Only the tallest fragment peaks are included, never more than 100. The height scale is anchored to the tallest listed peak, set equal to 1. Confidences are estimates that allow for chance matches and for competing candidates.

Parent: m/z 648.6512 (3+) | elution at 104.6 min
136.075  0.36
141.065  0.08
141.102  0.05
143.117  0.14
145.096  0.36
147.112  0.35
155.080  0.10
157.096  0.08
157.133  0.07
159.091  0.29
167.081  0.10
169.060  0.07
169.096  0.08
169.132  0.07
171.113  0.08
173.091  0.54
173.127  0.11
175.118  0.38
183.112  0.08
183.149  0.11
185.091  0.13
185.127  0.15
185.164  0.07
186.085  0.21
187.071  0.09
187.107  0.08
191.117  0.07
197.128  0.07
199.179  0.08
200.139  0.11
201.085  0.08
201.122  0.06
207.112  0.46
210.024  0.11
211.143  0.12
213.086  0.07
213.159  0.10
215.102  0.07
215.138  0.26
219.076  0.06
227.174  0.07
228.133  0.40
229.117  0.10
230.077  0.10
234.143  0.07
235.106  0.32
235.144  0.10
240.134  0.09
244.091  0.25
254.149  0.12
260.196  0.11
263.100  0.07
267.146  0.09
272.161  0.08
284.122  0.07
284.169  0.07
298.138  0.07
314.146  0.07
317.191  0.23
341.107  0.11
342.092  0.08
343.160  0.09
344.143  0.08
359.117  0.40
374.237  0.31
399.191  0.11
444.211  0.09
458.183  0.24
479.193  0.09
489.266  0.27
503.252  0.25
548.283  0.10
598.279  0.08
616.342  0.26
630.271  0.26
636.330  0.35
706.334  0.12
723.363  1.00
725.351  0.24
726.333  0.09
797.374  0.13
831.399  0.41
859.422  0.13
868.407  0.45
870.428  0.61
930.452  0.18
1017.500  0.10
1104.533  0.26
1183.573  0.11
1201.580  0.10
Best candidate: TAVQDDLPSFFSFDNLK
Assignment confidence: very strong, 99%
Also possible: none
Modified residues: none
Chemical formula: C89H130N20O29
Monoisotopic mass: 1942.9313 Da
Matched intensity: 41%
Backbone bonds with an ion: 13 of 16
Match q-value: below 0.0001
Source protein: Uncharacterized protein (PANT1444_LOCUS3807, A0A7S0HD95)
Organism: Phaeocystis antarctica
Residues the ladder does not order: T1-A2, Q4-D6
Ion assignments:
* 145.096 = a2
* 147.112 = y1
* 155.080 = b2-H2O
* 173.091 = b2
* 254.149 = b3-H2O
* 260.196 = y2
* 272.161 = b3
* 343.160 = int(VQD)
* 344.143 = int(DDL)
* 359.117 = int(QDD)
* 374.237 = y3
* 458.183 = int(VQDD)
* 489.266 = y4
* 630.271 = b6
* 636.330 = y5
* 706.334 = y6-NH3
* 723.363 = y6
* 725.351 = b7-H2O
* 726.333 = b7-NH3
* 870.428 = y7
* 1017.500 = y8
* 1104.533 = y9
* 1183.573 = y10-H2O
* 1201.580 = y10

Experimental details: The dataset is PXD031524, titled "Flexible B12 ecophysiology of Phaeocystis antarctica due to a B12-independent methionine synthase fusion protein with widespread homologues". Taxon: Phaeocystis antarctica. The sample was digested using trypsin. The spectra were recorded on Q Exactive.